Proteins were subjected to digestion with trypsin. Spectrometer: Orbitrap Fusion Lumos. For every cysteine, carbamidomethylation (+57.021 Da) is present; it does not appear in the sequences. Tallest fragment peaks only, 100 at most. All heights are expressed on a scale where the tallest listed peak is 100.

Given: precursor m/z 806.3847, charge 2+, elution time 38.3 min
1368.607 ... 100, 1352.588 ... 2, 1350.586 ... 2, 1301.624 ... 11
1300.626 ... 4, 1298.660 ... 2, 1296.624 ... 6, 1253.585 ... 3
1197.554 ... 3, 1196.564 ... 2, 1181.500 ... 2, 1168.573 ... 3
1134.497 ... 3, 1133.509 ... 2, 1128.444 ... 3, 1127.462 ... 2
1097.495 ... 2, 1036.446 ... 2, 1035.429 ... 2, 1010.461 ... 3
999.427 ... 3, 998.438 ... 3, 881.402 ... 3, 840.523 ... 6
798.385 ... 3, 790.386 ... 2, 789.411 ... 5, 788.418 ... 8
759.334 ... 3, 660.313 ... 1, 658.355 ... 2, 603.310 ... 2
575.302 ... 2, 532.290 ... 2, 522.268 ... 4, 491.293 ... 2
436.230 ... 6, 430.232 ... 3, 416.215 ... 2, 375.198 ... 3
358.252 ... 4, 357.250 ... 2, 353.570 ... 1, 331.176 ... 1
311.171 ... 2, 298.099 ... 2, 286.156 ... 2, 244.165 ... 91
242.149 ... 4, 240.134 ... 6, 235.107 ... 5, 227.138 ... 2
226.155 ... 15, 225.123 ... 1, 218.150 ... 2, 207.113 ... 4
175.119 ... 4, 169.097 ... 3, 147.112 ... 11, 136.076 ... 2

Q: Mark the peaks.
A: 1368.607 b12 | 244.165 y2 | 226.155 y2-H2O | 147.112 y1 | 235.107 b2 | 207.113 a2 | 1010.461 b8 | 1253.585 b11 | 881.402 b7 | 1097.495 b9 | 1350.586 b12-H2O | 416.215 y4 | 1196.564 b10 | 532.290 int. VFER | 227.138 y2-NH3 | 136.076 immonium Y

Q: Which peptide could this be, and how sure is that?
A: AYVFERDQ[+0.9840]SVGDPK [95%]

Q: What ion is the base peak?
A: The peak at m/z 1368.607 is b12: the first 12 residues (AYVFERDQSVGD), charge 1+.

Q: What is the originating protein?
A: Lysosome membrane protein 2 (SCARB2, Q14108), residues 116 to 129.